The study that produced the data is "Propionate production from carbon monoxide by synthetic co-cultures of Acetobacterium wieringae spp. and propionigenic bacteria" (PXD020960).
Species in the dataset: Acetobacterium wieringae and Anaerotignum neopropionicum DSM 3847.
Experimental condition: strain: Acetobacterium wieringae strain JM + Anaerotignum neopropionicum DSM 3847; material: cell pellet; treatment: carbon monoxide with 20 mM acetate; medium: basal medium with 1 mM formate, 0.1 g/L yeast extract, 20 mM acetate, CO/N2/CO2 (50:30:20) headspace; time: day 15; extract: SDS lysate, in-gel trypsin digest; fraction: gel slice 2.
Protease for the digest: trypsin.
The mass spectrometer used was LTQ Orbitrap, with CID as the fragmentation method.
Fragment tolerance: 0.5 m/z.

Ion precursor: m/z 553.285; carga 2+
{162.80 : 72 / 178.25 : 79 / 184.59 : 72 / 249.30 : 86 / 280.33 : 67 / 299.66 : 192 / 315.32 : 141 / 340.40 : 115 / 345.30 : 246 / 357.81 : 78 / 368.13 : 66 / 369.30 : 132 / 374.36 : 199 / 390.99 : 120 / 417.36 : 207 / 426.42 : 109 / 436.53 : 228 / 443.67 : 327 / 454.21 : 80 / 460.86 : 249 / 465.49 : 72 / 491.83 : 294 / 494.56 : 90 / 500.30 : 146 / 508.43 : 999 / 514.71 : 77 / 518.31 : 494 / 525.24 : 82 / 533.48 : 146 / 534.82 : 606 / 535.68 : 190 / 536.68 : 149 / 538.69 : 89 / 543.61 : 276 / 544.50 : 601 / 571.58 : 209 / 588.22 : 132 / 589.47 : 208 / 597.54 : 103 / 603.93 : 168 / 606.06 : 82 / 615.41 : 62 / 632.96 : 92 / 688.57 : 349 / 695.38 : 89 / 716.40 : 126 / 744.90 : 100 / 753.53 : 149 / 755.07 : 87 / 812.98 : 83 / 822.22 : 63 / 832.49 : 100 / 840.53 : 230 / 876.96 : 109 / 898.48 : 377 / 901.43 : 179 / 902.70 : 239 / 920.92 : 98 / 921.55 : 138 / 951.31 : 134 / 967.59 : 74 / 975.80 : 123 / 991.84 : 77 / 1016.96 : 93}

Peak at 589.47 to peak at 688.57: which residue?
The step is 99.10; valine (V) has residue mass 99.07 and matches it.

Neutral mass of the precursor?
(m/z − 1.00728) × 2 = 1104.555 Da.

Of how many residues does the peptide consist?
10 residues long.

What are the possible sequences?
GFNVVADEVR (prob. 0.98)

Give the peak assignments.
518.31 y4; 589.47 y5; 688.57 y6; 901.43 y8; 588.22 b6; 832.49 b8; 500.30 b5-NH3 or y4-H2O; 544.50 p-H2O++

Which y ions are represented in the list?
y4, y5, y6 and y8.

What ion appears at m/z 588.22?
The peak at m/z 588.22 is b6: the first 6 residues (GFNVVA), charge 1+.

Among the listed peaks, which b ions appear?
b6 and b8.

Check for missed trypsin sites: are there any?
It has none.